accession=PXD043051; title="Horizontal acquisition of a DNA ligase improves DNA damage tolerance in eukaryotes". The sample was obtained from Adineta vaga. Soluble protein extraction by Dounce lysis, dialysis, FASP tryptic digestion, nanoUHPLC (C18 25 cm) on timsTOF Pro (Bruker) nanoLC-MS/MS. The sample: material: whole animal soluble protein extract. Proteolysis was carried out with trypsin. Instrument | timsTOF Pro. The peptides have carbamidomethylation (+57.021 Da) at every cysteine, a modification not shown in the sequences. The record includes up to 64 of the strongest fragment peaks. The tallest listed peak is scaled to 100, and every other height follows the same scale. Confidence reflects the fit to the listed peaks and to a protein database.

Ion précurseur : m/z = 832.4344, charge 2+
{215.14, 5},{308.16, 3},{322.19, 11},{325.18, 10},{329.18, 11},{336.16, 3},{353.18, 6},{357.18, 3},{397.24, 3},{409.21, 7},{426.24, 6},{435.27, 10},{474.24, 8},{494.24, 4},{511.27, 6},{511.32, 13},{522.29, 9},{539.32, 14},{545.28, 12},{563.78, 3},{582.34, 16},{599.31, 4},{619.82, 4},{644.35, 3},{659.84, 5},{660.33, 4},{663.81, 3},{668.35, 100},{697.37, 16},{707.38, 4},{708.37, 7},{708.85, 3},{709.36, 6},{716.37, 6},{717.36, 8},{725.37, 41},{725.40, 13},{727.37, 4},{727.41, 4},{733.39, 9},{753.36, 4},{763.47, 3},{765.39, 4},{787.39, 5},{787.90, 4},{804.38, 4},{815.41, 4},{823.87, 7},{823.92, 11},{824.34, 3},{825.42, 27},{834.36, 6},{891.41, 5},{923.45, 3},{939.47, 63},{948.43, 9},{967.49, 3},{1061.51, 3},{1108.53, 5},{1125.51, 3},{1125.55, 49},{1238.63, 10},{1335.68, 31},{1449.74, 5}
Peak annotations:
y2 +FR: 322.19
y3 +I: 435.27
y4 +F: 582.34
y5 +D: 697.37
y6 +Q: 825.42
y7 +N: 939.47
y8 +W: 1125.55
y9 +L: 1238.63
y9^2: 619.82
y10 +P: 1335.68
y10^2: 668.35
y11 +N: 1449.74
y11^2: 725.37
b2 +TL: 215.14
b3 +N: 329.18
b4 +P: 426.24
b5 +L: 539.32
b6 +W: 725.40
b8 +NQ: 967.49
y8-NH3: 1108.53
y11-H2O^2: 716.37
b4-NH3: 409.21
b5-NH3: 522.29
b6-NH3: 708.37
a5: 511.32
prec-NH3^2: 823.92
int. LNP: 325.18
int. NPLW: 511.27
Sequences that fit:
- TLNPLWNQDFIFR (99%)
PTMs: none; Calculated monoisotopic mass: 1662.8518 Da; Share of listed intensity explained: 75%; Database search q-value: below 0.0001; Neutral mass: 1662.854 Da